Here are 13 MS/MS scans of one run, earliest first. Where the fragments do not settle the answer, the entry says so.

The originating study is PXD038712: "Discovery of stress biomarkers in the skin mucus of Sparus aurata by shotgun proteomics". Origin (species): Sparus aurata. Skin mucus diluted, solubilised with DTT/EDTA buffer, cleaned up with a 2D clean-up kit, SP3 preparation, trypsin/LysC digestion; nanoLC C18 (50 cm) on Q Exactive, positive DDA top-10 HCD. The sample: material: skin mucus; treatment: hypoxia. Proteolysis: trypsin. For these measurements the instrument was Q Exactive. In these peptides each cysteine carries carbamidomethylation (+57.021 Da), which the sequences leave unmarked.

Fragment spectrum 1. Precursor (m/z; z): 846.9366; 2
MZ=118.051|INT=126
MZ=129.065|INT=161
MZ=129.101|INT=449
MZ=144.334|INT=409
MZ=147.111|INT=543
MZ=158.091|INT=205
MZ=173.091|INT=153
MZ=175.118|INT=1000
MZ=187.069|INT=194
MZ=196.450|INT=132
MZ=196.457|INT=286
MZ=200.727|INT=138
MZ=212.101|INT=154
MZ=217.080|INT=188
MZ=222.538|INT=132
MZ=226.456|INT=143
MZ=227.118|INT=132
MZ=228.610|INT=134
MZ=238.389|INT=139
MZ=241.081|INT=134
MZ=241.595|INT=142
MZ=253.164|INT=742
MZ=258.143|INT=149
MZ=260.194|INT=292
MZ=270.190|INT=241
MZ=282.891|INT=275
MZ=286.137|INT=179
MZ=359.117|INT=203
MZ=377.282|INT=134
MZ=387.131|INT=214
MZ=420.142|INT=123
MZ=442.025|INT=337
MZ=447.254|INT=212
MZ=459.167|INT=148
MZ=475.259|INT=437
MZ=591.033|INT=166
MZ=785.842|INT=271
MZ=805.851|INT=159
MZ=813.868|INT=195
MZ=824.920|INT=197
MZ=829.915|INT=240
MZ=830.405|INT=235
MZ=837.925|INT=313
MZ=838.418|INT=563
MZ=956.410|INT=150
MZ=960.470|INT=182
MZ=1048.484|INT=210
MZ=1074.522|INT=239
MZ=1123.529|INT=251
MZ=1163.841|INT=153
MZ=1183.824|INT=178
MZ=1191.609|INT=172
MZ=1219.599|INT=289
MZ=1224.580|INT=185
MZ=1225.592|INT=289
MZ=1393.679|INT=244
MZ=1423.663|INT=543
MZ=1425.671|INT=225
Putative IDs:
* LRAQTYDLQESNVR: 90%
Fragment ions: 158.091 is y1-NH3, 175.118 is y1, 253.164 is b2-NH3, 270.190 is b2, 475.259 is y4, 830.405 is b7-H2O, 837.925 is p-H2O 2+, 838.418 is p-NH3 2+, 960.470 is y8, 1123.529 is y9, 1224.580 is y10, 1423.663 is y12

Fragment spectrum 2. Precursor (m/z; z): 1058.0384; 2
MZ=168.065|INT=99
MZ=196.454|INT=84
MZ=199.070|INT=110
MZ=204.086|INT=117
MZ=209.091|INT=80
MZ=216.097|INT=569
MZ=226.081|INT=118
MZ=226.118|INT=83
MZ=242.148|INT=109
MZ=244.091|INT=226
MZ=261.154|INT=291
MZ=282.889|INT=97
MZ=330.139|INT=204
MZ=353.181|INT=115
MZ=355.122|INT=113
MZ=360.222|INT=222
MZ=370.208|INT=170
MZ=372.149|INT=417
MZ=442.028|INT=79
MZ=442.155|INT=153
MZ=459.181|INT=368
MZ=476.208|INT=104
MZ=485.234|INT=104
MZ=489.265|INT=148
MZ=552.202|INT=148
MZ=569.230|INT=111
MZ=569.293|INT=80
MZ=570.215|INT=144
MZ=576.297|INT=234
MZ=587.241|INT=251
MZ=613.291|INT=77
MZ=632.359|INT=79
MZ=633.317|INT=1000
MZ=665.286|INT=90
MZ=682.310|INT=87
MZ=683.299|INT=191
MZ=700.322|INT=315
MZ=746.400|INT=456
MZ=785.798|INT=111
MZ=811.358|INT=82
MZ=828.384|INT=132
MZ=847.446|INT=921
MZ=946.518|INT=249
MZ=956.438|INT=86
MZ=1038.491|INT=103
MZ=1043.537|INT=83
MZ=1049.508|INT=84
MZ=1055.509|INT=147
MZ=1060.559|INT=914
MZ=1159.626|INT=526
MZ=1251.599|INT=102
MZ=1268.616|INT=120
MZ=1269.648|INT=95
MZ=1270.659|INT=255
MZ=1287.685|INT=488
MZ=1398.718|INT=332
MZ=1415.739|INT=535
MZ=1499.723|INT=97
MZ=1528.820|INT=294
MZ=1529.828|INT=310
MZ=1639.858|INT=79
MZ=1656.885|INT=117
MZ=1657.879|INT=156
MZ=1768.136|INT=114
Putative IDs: no confident match

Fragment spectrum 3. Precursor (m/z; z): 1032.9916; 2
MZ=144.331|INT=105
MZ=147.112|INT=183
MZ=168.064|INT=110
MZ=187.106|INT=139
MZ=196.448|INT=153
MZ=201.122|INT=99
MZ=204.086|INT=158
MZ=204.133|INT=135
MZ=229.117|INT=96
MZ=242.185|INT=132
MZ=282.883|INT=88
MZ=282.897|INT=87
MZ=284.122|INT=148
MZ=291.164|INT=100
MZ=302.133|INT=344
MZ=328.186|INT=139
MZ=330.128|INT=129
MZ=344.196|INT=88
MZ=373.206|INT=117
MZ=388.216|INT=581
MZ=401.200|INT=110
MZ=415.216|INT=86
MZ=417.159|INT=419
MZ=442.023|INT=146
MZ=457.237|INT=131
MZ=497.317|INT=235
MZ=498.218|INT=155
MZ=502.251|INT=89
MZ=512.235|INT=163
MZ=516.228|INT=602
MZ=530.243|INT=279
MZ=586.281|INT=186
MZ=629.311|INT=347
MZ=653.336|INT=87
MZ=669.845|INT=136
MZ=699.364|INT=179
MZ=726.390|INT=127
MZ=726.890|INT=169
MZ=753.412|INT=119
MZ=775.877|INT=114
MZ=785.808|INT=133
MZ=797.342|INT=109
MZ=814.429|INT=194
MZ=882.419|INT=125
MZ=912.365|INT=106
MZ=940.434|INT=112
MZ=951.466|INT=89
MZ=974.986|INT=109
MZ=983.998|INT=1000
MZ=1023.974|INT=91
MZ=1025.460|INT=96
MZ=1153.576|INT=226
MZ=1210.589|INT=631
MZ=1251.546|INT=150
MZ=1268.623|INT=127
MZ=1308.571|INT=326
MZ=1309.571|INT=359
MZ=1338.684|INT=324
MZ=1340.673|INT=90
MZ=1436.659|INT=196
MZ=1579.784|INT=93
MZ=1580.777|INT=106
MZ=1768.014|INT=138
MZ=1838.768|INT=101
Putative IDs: no peptide assigned

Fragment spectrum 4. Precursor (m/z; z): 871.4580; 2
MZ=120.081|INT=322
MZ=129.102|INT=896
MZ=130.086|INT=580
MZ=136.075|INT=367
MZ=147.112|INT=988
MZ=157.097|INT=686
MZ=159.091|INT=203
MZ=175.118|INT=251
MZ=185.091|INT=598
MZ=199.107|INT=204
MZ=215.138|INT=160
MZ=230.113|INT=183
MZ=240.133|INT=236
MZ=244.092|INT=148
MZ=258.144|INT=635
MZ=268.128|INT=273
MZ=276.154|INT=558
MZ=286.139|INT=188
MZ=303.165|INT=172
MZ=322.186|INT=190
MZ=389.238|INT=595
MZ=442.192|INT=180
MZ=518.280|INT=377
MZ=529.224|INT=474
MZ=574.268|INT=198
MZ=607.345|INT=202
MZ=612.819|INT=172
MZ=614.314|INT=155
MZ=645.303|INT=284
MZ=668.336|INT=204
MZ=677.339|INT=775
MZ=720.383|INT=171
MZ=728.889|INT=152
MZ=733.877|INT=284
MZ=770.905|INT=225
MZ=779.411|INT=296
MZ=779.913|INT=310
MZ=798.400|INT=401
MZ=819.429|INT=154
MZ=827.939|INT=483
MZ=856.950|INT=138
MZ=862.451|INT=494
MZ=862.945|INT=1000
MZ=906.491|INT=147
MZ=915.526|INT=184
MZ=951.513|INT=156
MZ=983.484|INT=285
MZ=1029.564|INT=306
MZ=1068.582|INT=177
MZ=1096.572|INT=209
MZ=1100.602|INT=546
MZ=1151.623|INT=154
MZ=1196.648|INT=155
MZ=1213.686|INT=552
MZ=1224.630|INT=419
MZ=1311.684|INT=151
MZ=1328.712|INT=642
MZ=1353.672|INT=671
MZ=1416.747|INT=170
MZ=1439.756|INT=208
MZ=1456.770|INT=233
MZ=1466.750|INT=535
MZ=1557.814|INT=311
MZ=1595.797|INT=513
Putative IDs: no reliable match

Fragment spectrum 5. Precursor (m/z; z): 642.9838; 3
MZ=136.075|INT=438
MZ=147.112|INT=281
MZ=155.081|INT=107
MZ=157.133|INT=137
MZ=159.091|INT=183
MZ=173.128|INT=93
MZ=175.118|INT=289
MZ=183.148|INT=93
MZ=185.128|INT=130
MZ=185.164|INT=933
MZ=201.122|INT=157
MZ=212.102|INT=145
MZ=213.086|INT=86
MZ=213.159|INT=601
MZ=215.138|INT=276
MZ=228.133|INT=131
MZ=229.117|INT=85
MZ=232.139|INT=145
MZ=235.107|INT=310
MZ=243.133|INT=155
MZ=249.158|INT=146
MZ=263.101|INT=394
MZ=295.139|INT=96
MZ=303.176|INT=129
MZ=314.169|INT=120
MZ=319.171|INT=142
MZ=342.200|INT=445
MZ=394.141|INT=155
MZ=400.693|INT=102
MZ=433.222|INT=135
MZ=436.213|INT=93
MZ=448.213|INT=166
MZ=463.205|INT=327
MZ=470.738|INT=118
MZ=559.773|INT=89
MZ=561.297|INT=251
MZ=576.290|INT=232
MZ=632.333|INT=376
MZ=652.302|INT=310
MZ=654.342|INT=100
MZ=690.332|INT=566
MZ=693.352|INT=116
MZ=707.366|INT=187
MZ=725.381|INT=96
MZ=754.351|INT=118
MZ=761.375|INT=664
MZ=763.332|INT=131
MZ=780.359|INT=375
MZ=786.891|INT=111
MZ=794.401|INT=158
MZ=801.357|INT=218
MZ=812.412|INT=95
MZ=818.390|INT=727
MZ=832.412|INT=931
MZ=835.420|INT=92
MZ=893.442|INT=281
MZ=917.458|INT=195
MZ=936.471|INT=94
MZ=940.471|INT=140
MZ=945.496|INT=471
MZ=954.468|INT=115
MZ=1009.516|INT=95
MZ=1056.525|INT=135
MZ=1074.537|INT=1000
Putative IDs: no peptide assigned
Several fragments fit a peptide of similar m/z: LVELAEALESGR, 2+, precursor 643.85. Ions: 175.118 is y1, 213.159 is b2, 232.139 is y2, 319.171 is y3, 342.200 is b3, 448.213 is y4, 561.297 is y5, 632.333 is y6, 761.375 is y7, 832.412 is y8, 945.496 is y9, 1074.537 is y10

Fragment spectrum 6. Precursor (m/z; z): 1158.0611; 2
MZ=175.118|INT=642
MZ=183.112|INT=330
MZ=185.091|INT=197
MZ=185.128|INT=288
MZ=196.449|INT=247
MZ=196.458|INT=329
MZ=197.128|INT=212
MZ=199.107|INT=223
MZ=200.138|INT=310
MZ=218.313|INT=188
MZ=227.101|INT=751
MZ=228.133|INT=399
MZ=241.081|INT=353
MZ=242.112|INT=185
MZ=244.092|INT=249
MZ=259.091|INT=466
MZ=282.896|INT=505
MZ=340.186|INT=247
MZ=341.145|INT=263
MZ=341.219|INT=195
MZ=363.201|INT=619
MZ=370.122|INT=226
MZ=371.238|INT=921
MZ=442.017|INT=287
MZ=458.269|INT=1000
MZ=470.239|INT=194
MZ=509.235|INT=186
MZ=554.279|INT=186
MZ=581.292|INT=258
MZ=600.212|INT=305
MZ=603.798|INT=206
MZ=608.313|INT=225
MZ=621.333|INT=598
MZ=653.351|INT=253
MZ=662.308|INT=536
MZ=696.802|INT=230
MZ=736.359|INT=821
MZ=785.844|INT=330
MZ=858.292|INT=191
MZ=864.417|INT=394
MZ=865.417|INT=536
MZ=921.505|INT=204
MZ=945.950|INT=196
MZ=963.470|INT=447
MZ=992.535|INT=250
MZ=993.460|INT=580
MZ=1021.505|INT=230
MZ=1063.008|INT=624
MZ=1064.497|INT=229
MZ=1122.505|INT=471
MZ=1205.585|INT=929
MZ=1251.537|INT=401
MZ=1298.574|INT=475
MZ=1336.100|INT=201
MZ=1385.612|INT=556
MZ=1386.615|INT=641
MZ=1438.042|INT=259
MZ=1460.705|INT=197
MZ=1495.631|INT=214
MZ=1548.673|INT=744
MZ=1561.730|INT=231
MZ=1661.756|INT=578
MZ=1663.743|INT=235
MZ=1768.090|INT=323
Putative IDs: unidentified

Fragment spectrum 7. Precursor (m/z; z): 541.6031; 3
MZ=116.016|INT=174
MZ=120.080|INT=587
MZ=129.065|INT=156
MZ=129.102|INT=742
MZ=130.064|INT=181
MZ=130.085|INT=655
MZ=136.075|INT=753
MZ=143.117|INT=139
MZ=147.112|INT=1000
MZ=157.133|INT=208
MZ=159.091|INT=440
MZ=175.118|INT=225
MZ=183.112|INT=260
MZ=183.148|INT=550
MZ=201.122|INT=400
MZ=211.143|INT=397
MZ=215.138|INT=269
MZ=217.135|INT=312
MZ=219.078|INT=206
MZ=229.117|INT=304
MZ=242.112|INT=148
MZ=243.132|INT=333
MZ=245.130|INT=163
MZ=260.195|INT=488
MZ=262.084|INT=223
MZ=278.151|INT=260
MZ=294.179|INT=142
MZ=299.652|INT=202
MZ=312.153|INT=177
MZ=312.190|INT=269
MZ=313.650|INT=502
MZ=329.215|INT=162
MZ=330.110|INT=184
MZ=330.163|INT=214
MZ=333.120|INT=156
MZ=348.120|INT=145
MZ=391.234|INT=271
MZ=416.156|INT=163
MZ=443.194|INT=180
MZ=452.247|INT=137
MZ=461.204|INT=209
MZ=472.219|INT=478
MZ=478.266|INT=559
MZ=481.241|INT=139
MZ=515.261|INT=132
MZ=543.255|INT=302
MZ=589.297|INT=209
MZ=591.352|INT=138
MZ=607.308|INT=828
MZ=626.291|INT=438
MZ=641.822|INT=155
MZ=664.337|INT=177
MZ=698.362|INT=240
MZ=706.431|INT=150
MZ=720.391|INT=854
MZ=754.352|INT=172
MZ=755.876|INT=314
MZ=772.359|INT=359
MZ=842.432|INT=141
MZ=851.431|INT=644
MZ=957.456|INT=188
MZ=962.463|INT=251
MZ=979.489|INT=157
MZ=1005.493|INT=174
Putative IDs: unassigned

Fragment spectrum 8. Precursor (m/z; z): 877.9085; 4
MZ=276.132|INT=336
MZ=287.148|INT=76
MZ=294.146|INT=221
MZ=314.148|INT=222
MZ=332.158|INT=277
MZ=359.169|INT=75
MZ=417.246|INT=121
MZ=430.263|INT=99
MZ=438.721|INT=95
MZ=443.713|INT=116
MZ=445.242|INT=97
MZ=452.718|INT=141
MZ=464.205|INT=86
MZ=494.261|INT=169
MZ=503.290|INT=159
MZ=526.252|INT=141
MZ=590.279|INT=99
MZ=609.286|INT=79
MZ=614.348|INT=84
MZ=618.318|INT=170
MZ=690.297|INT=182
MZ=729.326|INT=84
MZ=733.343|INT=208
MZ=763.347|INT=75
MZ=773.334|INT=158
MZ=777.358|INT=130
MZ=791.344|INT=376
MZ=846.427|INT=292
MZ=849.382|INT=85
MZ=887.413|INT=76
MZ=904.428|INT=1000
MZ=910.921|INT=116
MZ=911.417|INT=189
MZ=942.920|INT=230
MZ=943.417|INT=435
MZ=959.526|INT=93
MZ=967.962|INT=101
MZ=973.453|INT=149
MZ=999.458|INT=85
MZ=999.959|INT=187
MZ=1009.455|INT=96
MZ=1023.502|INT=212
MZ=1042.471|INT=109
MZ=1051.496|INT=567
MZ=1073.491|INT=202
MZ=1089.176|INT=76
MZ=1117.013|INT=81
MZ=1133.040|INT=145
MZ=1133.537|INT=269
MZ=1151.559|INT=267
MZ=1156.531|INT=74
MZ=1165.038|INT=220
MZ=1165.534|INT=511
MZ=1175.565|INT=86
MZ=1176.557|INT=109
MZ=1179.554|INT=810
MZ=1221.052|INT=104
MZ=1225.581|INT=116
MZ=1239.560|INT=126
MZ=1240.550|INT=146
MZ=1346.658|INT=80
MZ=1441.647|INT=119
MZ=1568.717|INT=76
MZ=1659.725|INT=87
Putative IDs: none found

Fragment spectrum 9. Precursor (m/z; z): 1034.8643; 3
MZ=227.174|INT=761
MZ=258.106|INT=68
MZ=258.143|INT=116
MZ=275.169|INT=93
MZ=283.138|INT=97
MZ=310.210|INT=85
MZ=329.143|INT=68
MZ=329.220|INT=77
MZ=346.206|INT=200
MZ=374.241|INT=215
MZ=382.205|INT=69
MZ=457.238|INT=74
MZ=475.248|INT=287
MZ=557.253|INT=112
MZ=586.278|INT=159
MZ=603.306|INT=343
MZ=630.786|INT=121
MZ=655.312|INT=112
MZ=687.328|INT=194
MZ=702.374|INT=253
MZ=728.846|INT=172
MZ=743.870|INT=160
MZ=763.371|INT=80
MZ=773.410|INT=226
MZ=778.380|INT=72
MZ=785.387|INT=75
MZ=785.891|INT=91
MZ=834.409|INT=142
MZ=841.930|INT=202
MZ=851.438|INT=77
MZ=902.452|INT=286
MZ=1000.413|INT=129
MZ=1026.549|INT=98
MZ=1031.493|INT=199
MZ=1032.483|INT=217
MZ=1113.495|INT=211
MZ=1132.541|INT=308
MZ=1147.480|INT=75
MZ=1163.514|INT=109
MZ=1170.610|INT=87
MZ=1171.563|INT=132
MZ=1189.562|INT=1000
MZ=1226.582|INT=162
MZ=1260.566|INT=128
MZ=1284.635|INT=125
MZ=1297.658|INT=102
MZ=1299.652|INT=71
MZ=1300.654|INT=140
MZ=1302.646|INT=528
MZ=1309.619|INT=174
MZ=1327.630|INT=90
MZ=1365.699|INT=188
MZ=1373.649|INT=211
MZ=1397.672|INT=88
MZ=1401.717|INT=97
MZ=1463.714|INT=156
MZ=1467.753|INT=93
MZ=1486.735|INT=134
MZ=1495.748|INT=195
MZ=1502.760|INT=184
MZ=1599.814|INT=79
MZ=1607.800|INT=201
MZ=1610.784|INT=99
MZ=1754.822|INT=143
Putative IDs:
* IIFPTADDKDQELITVIGTEEAVQEAQK with an M+1 precursor: 90%
Fragment ions: 227.174 is b2, 258.106 is internal QE, 258.143 is y2-NH3, 275.169 is y2, 329.143 is internal QEA, 346.206 is y3, 374.241 is b3, 457.238 is y4-H2O, 475.248 is y4, 586.278 is y5-NH3, 603.306 is y5, 687.328 is b12 2+, 702.374 is y6, 743.870 is b13 2+, 773.410 is y7, 841.930 is b15-H2O 2+, 902.452 is y8, 1031.493 is y9, 1132.541 is y10, 1189.562 is y11, 1284.635 is y12-H2O, 1302.646 is y12, 1373.649 is b12, 1401.717 is y13, 1486.735 is b13, 1502.760 is y14, 1599.814 is b14

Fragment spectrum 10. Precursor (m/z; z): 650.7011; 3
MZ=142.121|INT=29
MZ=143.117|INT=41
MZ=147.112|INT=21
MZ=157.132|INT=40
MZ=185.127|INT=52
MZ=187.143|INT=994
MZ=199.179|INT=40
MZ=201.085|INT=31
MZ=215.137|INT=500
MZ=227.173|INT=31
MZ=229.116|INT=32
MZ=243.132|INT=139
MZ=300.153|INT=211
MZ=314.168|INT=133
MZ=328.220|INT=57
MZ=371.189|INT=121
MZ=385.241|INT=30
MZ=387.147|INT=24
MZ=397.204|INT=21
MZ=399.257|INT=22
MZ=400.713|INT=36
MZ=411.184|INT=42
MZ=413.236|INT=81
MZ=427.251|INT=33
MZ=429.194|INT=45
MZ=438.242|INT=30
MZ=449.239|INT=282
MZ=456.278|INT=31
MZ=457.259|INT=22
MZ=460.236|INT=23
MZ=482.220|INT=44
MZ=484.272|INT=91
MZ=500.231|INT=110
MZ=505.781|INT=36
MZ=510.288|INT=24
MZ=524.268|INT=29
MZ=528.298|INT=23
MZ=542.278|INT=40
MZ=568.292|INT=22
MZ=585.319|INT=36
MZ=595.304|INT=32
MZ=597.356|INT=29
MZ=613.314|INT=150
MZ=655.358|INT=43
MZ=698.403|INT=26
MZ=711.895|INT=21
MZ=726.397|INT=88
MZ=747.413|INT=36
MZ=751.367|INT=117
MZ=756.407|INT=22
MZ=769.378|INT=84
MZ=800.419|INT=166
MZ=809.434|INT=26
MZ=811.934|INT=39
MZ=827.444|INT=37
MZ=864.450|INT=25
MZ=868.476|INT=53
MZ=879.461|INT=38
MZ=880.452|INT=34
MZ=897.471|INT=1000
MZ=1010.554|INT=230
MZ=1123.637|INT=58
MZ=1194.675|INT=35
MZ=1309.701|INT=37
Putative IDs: not identified

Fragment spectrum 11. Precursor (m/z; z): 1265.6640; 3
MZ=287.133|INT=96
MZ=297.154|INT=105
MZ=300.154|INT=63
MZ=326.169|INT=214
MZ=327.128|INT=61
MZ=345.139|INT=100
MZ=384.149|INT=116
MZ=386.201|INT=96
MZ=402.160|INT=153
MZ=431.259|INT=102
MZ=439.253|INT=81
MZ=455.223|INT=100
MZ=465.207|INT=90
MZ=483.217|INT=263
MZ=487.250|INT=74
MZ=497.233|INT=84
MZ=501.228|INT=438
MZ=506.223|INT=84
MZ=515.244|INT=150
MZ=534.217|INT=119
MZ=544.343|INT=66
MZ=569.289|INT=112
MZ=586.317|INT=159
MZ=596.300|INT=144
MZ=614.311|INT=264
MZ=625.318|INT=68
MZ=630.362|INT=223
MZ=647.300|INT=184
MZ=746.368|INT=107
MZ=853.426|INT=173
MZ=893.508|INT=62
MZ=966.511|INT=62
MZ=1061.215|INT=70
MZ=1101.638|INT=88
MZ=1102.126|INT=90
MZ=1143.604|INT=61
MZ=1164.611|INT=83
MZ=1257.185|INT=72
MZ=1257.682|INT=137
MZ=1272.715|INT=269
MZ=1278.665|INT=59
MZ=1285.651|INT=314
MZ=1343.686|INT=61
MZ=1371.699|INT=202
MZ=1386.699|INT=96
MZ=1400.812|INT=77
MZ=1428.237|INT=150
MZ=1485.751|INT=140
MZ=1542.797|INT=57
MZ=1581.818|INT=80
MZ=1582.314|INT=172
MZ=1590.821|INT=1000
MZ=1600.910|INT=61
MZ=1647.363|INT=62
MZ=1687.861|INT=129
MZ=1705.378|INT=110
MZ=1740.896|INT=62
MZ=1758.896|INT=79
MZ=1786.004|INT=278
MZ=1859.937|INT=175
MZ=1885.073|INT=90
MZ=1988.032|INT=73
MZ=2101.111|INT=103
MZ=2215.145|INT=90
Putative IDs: no reliable match
Several fragments fit a peptide of similar m/z: DVDGFLVGGASLKPEFIEIINAKV, 2+, precursor 1266.19. Ions: 431.259 is y4, 534.217 is b5, 544.343 is y5, 647.300 is b6, 746.368 is b7, 1272.715 is y11, 1400.812 is y12, 1485.751 is b15, 1786.004 is y17, 1885.073 is y18, 1988.032 is b19, 2101.111 is b20

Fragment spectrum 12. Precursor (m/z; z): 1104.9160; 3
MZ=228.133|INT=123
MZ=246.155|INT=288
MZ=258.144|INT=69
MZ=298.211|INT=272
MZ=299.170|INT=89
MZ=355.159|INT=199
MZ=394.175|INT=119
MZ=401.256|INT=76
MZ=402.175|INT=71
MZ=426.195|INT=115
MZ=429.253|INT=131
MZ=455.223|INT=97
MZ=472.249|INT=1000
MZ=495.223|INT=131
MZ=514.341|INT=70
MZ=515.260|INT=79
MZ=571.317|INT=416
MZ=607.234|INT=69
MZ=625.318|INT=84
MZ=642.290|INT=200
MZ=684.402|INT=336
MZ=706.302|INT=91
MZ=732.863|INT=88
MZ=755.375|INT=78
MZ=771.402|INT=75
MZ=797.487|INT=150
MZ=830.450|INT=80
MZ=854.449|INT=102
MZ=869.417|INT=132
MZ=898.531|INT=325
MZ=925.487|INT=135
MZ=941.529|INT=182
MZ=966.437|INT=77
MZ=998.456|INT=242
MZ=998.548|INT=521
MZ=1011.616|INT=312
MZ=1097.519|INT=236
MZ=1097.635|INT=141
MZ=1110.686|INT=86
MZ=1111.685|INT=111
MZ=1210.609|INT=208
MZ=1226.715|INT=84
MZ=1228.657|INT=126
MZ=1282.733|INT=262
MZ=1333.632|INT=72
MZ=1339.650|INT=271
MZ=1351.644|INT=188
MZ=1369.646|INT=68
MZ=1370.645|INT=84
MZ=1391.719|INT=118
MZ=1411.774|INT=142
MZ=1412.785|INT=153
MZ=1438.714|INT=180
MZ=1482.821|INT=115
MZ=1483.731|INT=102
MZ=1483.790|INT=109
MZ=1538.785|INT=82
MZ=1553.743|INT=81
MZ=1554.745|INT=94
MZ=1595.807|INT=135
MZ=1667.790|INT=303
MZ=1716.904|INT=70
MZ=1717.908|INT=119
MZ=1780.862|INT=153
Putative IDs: not identified

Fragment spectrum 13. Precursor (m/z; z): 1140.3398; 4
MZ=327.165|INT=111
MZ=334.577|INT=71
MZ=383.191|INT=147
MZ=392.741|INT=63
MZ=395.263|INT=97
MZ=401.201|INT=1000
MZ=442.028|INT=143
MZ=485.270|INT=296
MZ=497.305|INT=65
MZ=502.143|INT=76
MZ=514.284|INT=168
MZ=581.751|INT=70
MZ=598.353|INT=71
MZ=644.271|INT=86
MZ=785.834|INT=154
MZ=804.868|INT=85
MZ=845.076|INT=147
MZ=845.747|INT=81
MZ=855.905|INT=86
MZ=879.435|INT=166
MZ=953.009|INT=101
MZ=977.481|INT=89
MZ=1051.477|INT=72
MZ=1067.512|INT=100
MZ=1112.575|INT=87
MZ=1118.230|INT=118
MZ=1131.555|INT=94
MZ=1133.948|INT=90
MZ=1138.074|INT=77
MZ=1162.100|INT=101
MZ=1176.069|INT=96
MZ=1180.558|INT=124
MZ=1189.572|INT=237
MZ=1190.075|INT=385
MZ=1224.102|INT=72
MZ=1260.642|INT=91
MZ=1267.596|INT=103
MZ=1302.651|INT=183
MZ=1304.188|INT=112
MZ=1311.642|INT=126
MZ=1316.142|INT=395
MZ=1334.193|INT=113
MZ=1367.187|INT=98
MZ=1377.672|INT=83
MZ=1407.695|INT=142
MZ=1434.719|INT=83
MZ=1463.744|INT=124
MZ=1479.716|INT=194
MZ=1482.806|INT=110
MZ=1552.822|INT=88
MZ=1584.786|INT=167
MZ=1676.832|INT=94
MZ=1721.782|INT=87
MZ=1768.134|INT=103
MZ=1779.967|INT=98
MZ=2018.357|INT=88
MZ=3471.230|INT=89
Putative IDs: unassigned